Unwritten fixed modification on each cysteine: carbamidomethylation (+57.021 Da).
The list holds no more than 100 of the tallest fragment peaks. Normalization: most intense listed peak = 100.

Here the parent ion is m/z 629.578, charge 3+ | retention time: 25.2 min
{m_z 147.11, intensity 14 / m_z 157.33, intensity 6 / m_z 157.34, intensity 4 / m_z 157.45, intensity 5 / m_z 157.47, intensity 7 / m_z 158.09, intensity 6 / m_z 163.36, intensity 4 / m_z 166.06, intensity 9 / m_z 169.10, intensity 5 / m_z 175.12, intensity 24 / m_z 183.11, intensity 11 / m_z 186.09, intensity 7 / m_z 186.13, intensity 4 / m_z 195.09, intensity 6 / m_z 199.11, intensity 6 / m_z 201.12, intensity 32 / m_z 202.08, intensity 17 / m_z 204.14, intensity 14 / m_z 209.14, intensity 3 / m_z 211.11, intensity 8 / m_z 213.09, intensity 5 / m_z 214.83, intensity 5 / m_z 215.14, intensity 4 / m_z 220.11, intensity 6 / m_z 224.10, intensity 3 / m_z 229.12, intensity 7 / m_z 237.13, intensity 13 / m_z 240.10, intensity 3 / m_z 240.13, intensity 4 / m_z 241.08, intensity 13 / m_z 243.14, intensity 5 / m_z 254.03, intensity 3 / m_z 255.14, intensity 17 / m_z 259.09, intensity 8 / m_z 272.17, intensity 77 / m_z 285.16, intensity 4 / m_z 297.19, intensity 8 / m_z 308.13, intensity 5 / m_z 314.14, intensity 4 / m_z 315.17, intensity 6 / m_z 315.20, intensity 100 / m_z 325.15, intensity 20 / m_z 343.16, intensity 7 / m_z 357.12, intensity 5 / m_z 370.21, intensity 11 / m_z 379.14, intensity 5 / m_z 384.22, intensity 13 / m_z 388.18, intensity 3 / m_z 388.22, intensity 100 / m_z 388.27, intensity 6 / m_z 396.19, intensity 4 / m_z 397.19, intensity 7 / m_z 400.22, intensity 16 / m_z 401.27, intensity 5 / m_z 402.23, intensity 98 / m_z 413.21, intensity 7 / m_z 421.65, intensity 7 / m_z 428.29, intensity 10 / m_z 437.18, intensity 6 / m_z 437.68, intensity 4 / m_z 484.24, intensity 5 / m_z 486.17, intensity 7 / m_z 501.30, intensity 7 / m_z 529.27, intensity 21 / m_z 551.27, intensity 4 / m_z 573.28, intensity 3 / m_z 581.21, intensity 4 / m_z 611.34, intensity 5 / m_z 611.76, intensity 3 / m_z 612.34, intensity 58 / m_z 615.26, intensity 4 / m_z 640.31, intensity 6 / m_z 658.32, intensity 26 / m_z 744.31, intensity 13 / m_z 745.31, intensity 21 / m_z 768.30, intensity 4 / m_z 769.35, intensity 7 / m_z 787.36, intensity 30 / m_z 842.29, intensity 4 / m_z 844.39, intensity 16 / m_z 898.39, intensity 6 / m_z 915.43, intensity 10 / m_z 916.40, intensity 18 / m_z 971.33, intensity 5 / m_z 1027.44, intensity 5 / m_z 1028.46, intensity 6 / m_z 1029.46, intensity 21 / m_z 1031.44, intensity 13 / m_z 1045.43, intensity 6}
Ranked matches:
* VHGHS(+79.97)DEEEEEEQPR (prob. 0.90)
Modified residues: phosphorylation on S5; Theoretical neutral mass: 1885.7116 Da; Intensity explained: 25%
Matched peaks: 175.12 [y1] | 272.17 [y2] | 529.27 [y4] | 658.32 [y5] | 787.36 [y6] | 916.40 [y7] | 237.13 [b2] | 357.12 [b6 2+] | 421.65 [b7 2+] | 971.33 [b8] | 486.17 [b8 2+] | 158.09 [y1-NH3] | 255.14 [y2-NH3] | 640.31 [y5-H2O] | 769.35 [y6-H2O] | 898.39 [y7-H2O] | 1027.44 [y8-H2O] | 308.13 [b6-H3PO4 2+] | 437.18 [b8-H3PO4 2+] | 209.14 [a2]

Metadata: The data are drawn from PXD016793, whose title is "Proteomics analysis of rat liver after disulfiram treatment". Sample source (organism): Rattus norvegicus. Recorded for this sample: strain: Sprague-Dawley; material: liver; treatment: none (standard diet alone); dose: 0 mg/kg body weight; medium: standard diet; time: 12 weeks. Protease for the digest: trypsin. Fragmentation: HCD; instrument: Q Exactive.